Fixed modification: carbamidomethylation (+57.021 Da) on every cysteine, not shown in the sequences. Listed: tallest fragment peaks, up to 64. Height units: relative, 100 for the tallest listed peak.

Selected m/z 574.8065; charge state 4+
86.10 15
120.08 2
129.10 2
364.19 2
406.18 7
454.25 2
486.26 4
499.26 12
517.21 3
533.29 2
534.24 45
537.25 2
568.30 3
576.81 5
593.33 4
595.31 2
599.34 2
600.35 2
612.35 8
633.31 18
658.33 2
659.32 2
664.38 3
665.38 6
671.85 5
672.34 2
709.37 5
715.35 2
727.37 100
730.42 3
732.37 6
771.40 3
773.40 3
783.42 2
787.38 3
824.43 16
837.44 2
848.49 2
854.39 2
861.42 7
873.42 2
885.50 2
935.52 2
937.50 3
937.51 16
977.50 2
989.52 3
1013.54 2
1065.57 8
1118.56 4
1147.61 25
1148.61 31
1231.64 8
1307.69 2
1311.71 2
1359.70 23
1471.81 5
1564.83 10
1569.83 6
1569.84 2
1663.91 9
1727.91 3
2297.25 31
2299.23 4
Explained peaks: 86.10 is imm(L/I), 364.19 is b6^2+, 406.18 is y3, 486.26 is y8-H2O^2+, 499.26 is b4, 517.21 is y4-NH3, 533.29 is b9^2+, 534.24 is y4, 612.35 is b5, 633.31 is y5, 671.85 is y11-NH3^2+, 709.37 is b6-H2O, 715.35 is y6-NH3, 727.37 is b6, 732.37 is y6, 824.43 is b7, 861.42 is y7, 937.51 is b8, 989.52 is y8, 1013.54 is y17^2+, 1065.57 is b9, 1118.56 is y9, 1231.64 is y10, 1307.69 is b11, 1359.70 is y11, 1564.83 is b13, 1569.84 is y13, 1663.91 is b14
Likeliest peptide: NRLDIDPLQLEKEVVQACR [toss-up]; else NRIDIDPLQLEKEVVQACR [toss-up]
These differ only by I and L, which have the same mass.
Observed mass: 2295.197 Da

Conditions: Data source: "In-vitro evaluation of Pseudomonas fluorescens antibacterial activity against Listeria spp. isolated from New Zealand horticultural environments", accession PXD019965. The sample was taken from Pseudomonas fluorescens. The sample: material: cells; medium: BHI broth; time: 24 h growth; extract: whole-cell lysate, tryptic digest. Enzymatic digestion was performed using trypsin. Analysis was carried out on TripleTOF 6600.